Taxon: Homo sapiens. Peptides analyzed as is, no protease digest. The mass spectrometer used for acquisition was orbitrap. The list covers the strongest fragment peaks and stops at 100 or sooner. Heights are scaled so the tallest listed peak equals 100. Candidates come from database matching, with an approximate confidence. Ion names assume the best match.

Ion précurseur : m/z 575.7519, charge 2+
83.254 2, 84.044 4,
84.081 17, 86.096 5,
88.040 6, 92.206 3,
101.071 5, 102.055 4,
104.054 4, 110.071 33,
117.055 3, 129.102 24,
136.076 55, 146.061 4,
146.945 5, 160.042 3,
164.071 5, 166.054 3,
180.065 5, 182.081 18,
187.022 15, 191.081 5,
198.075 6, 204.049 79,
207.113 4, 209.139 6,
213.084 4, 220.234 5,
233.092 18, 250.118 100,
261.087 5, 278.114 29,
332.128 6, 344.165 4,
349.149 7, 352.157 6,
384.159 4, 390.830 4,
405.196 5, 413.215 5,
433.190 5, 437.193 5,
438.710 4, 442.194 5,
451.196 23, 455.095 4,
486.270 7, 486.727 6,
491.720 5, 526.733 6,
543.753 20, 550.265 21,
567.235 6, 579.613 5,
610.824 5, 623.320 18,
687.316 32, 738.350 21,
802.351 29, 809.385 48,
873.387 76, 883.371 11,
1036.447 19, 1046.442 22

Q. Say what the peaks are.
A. 84.044 imm(E-H2O); 88.040 imm(D); 102.055 imm(E); 104.054 imm(M); 110.071 imm(H); 136.076 imm(Y); 166.054 y_1; 250.118 a_2; 261.087 b_2-NH3; 278.114 b_2; 332.128 b_3-NH3; 344.165 y_5²⁺; 349.149 b_3; 405.196 y_7-CH4SO²⁺; 433.190 y_3-H2O; 437.193 y_7²⁺; 451.196 y_3; 543.753 parent-CH4SO²⁺; 550.265 y_4; 567.235 parent-NH3²⁺; 623.320 y_5-CH4SO; 687.316 y_5; 738.350 y_6-CH4SO; 802.351 y_6; 809.385 y_7-CH4SO; 873.387 y_7; 1036.447 y_8

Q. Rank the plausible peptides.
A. NYADHVREM(ox)
Confidence: very strong, 99%

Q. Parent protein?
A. Oxaloacetate tautomerase FAHD1, mitochondrial (FAHD1, Q6P587), residues 23 to 31.

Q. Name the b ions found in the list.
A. b2 and b3.

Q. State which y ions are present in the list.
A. y1, y3, y4, y5, y6, y7 and y8.

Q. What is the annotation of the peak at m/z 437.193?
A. Peak m/z 437.193 -> y_7²⁺: the last 7 residues (ADHVREM), charge 2+.